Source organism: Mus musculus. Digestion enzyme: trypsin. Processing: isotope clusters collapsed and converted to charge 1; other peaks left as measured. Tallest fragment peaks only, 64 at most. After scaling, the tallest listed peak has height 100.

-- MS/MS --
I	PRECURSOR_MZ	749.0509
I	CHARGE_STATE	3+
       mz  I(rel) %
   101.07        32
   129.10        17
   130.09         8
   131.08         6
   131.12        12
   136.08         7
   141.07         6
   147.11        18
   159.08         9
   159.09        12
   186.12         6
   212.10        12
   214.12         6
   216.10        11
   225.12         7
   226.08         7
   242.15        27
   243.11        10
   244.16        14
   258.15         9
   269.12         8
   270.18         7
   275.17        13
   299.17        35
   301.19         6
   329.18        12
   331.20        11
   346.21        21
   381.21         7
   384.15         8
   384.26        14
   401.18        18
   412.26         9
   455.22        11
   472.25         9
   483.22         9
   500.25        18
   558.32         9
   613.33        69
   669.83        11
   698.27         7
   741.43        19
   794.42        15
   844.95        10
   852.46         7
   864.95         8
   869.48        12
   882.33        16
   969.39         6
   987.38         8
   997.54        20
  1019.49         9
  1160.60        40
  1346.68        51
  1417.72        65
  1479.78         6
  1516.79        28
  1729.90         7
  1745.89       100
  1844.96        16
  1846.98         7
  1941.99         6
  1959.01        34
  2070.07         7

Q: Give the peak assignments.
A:
147.11  y1 +K
244.16  y2 +P
331.20  y3 +S
613.33  y6 +PGQ
741.43  y7 +K
869.48  y8 +Q
997.54  y9 +Q
1160.60  y10 +Y
1346.68  y11 +W
1417.72  y12 +A
1516.79  y13 +V
794.42  y14^2 +A
844.95  y15^2 +T
1745.89  y16 +G
1844.96  y17 +V
1959.01  y18 +N
159.08  b2 +AS
401.18  b4 +QN
500.25  b5 +V
129.10  y1-H2O
130.09  y1-NH3
852.46  y8-NH3
864.95  y16-NH3^2
1941.99  y18-NH3
141.07  b2-H2O
269.12  b3-H2O
384.15  b4-NH3
483.22  b5-NH3
131.08  a2
472.25  a5
186.12  internal NV-CO
214.12  internal NV
216.10  internal SQ
242.15  internal AVA
243.11  internal QN
258.15  internal VGT
329.18  internal VGTA
101.07  imm. Q
136.08  imm. Y
159.09  imm. W

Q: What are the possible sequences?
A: ASQNVGTAVAWYQQKPGQSPK (firm)

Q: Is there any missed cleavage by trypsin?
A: The peptide contains none.

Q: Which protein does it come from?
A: Immunoglobulin kappa variable 6-13 (Igkv6-13, A0A0G2JGY3), residues 49 to 69.

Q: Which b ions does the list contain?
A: b2, b4 and b5.